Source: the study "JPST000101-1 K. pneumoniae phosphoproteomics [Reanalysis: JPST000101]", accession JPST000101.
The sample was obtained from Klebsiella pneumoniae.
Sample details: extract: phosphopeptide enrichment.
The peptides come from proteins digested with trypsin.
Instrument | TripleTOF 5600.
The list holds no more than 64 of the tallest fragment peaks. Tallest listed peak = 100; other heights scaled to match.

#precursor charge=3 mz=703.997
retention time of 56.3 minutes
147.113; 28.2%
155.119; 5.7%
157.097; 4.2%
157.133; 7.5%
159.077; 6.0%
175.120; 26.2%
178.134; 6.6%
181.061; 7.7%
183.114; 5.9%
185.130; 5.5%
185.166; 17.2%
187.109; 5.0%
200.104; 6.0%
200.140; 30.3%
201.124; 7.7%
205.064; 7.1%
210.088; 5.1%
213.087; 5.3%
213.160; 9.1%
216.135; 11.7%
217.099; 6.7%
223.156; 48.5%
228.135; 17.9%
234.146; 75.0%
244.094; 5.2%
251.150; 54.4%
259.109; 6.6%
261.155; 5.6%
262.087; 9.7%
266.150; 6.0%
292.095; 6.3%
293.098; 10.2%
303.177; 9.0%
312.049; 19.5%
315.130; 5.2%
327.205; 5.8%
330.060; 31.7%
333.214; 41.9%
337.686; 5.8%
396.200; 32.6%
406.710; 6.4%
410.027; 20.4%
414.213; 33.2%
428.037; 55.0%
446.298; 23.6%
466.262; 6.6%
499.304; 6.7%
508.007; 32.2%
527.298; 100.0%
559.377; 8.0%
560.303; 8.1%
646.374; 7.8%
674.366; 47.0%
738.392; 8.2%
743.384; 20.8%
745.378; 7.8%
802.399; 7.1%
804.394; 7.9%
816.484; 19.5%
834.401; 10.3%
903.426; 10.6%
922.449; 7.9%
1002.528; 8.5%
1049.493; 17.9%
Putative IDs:
1) HIYLFC[+57.0215]SAGM[+15.9949]S[+79.9663]TSLLVSK, probability 55%
2) HIYLFC[+57.0215]SAGM[+15.9949]ST[+79.9663]SLLVSK, probability 30%
3) HIYLFC[+57.0215]SAGM[+15.9949]STS[+79.9663]LLVSK, probability 10%
These differ only in where the modification sits.
Peak identities under the best match: 147.113 [y_1], 234.146 [y_2], 333.214 [y_3], 446.298 [y_4], 559.377 [y_5], 251.150 [b_2], 414.213 [b_3], 527.298 [b_4], 674.366 [b_5], 337.686 [b_5(2+)], 834.401 [b_6], 1049.493 [b_9], 216.135 [y_2-18], 816.484 [y_8-98], 396.200 [b_3-18], 903.426 [b_7-18], 223.156 [a_2], 499.304 [a_4], 646.374 [a_5], 159.077 [internal SA], 183.114 [internal SL-18], 185.166 [internal LV-28], 187.109 [internal VS], 201.124 [internal SL], 205.064 [internal GM[+15.9949]], 213.160 [internal LV]